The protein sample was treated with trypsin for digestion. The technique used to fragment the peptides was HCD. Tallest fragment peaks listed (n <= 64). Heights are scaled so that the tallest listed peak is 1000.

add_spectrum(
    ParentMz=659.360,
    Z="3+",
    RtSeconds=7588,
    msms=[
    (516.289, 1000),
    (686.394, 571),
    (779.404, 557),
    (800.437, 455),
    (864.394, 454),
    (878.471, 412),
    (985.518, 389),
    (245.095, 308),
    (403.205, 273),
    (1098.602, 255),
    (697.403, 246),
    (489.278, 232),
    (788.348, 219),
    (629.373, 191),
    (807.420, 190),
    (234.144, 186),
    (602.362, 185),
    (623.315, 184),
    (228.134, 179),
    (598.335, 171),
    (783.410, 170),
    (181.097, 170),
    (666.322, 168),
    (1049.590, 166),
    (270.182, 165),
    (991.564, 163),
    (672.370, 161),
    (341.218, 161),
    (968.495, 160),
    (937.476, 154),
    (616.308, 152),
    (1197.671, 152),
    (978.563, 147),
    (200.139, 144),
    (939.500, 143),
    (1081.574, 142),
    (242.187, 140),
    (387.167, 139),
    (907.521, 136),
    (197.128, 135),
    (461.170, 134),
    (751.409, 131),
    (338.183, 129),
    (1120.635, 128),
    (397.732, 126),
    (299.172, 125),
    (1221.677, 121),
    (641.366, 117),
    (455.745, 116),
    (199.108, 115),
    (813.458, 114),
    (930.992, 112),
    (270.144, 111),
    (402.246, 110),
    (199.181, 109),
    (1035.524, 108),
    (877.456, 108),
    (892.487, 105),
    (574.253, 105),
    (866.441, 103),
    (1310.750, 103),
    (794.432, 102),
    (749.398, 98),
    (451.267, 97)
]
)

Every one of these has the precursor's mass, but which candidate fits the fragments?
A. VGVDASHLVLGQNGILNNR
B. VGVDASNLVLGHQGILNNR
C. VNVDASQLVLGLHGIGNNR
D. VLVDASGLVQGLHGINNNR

A, i.e. VGVDASHLVLGQNGILNNR. Count the b and y ions that match: 13 for A, 4 for B, 1 for C and 1 for D.

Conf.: high
Peaks accounted for: 200.139: int. LN-CO | 228.134: int. LN | 270.182: int. VLG | 299.172: int. LGQ | 341.218: int. ILN | 403.205: y3 | 516.289: y4 | 629.373: y5 | 666.322: b7 | 686.394: y6 | 751.409: a8 | 779.404: b8 | 783.410: y7-NH3 | 794.432: y15-H2O++ | 800.437: y7 | 878.471: b9 | 968.495: y9-NH3 | 985.518: y9 | 991.564: b10 | 1081.574: y10-NH3 | 1098.602: y10 | 1197.671: y11 | 1310.750: y12
Looks chimeric with: VTHLFVPM(ox)ASGAM(ox)ISGIGR (3+, m/z 659.34): 338.183: b3 | 402.246: y4 | 451.267: b4 | 489.278: y5 | 598.335: b5 | 602.362: y6 | 697.403: b6 | 749.398: y7 | 877.456: y9 | 1035.524: y11